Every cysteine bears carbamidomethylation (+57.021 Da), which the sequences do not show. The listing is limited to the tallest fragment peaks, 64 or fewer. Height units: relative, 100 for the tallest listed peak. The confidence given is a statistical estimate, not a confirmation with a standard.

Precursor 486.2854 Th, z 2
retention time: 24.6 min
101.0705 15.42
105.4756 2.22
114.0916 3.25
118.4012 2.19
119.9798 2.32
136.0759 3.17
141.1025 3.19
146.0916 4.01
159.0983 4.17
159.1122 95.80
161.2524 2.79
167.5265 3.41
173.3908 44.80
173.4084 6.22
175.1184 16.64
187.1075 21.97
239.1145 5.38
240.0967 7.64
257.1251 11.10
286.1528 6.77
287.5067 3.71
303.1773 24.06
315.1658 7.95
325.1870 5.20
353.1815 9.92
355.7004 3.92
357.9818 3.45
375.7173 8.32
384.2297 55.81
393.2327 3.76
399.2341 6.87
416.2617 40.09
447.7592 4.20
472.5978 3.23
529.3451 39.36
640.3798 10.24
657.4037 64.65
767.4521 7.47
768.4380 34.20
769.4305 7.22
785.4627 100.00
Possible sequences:
1. SVQQILQR - almost certain, 99%
Molecular formula: C41H74N14O13
Calculated mass: 970.5560 Da
Precursor mass error: +0.3 ppm
Matched intensity: 71%
Cleavages seen: 6 of 7
Source protein: ATP synthase subunit beta (atpD1, A0A0D8FYN2)
Protein positions: 380-387
Protein's organism: Ferrimicrobium acidiphilum
Precursor neutral mass: 970.556 Da
Residues the ladder does not order: S1-V2
Assignments:
175.1184,y_1
303.1773,y_2
416.2617,y_3
529.3451,y_4
657.4037,y_5
785.4627,y_6
393.2327,y_6++
187.1075,b_2
315.1658,b_3
286.1528,y_2-NH3
399.2341,y_3-NH3
640.3798,y_5-NH3
768.4380,y_6-NH3
159.1122,a_2
257.1251,internal QQ
101.0705,immonium Q

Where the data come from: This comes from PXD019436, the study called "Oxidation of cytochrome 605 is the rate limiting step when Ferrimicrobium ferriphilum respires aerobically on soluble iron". The sample was obtained from Ferrimicrobium acidiphilum DSM 19497. Proteins were proteolysed with trypsin. Mass spectrometer: Orbitrap Fusion. Fragmentation method: HCD.